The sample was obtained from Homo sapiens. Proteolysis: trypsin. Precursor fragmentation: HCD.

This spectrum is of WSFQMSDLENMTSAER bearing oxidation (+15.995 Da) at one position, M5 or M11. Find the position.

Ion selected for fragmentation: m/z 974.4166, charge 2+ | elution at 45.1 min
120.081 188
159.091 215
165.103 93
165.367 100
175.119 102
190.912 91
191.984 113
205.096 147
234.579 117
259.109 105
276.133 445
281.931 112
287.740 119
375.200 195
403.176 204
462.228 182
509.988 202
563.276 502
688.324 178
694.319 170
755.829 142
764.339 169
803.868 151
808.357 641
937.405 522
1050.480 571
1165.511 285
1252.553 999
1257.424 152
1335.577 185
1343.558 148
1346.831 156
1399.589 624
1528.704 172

A modification at M5 accounts for y7 at 808.357, y9 at 1050.480 and y11 at 1252.553, whereas one at M11 does not. Answer: M5 (WSFQM[Oxidation]SDLENMTSAER).

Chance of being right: 0.99
Fragment ions:
- 120.081: imm. F
- 159.091: imm. W
- 175.119: y1
- 276.133: internal-FQ
- 375.200: y3
- 403.176: b3-18
- 462.228: y4
- 563.276: y5
- 694.319: y6
- 764.339: y13(2+)
- 808.357: y7
- 937.405: y8
- 1050.480: y9
- 1165.511: y10
- 1252.553: y11
- 1399.589: y12